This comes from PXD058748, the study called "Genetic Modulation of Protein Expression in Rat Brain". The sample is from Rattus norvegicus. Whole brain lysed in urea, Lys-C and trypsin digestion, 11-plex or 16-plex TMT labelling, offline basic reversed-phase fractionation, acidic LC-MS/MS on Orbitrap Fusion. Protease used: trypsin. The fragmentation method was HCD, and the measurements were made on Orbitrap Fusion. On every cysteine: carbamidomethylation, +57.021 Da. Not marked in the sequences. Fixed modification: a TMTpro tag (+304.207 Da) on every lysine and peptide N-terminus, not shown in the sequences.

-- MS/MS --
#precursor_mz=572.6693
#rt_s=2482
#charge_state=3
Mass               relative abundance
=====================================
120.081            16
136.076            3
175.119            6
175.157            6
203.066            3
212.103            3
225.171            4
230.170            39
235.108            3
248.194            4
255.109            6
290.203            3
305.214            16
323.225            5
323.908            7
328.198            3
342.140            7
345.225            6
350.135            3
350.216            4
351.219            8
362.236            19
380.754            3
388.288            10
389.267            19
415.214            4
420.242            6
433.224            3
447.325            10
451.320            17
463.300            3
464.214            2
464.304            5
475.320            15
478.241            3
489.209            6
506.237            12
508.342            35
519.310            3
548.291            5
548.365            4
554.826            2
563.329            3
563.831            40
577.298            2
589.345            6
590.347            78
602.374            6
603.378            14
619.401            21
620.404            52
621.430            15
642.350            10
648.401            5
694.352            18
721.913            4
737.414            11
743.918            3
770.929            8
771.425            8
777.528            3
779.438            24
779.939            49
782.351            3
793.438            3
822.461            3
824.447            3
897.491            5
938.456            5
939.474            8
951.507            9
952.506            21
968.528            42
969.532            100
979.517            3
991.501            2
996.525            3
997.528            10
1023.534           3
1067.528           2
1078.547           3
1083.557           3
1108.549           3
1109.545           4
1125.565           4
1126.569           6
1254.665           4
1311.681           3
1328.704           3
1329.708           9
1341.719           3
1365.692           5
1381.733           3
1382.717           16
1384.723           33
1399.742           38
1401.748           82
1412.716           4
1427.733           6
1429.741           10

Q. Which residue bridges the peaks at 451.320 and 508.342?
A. The step is 57.022; glycine (G) has residue mass 57.021 and matches it.

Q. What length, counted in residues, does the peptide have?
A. The peptide has 10 residues.

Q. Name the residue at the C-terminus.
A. Lysine, i.e. K.

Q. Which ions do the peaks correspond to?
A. y1 at 451.320, y2 at 508.342, y3 at 621.430, y4 at 777.528, y4++ at 389.267, y7++ at 563.831, b1 at 362.236, b2 at 475.320, b3 at 590.347, b4 at 737.414, b5 at 824.447, b6 at 939.474, b7++ at 548.291, y4-NH3++ at 380.754, y7-H2O++ at 554.826, b7-NH3 at 1078.547, a2 at 447.325, int(DFS) at 350.135, int(FSDR) at 506.237, Imm-F at 120.081, intact tag at 305.214

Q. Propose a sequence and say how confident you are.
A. GLDFSDRIGK, probability 99%

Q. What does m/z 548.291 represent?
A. What appears at m/z 548.291 is b7++, namely the first 7 residues (GLDFSDR), charge 2+.

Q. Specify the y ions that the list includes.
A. y1, y2, y3, y4 and y7.